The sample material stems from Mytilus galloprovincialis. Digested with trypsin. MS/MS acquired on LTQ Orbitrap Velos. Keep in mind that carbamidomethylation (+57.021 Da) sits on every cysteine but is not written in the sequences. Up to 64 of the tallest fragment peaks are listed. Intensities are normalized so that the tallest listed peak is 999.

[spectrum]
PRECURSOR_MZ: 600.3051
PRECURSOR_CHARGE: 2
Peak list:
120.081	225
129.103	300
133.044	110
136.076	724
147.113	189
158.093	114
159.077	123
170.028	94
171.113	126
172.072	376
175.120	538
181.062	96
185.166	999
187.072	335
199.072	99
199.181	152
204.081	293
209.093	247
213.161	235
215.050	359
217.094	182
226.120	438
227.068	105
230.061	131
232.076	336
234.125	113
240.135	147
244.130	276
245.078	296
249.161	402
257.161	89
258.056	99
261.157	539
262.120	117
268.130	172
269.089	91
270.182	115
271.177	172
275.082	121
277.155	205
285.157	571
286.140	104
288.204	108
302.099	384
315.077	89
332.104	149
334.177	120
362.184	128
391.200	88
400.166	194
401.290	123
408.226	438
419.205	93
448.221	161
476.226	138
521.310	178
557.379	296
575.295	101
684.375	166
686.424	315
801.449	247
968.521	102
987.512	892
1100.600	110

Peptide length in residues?
10 amino acid residues.

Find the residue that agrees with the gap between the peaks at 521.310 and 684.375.
The gap is 163.065, which matches tyrosine (Y), residue mass 163.063.

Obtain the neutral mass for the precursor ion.
Evaluating 2 × (m/z − 1.00728) gives 1198.596 Da.

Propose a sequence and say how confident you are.
- ACNGLYIFNK (99%)

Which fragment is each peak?
imm F 120.081; y1-H2O+ 129.103; imm C(cam) 133.044; imm Y 136.076; y1+ 147.113; a2+ 204.081; b2+ 232.076; y2-NH3+ 244.130; y2+ 261.157; internal NGL 285.157; internal CNG 332.104; y5-NH3++ 334.177; y3-NH3+ 391.200; y3+ 408.226; internal NGLY 448.221; y4+ 521.310; y5+ 684.375; y8+ 968.521

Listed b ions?
b2.

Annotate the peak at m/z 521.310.
m/z 521.310 is labelled y4+, which refers to the last 4 residues (IFNK), charge 1+.

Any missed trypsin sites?
The peptide contains none.

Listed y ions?
y1, y2, y3, y4, y5 and y8.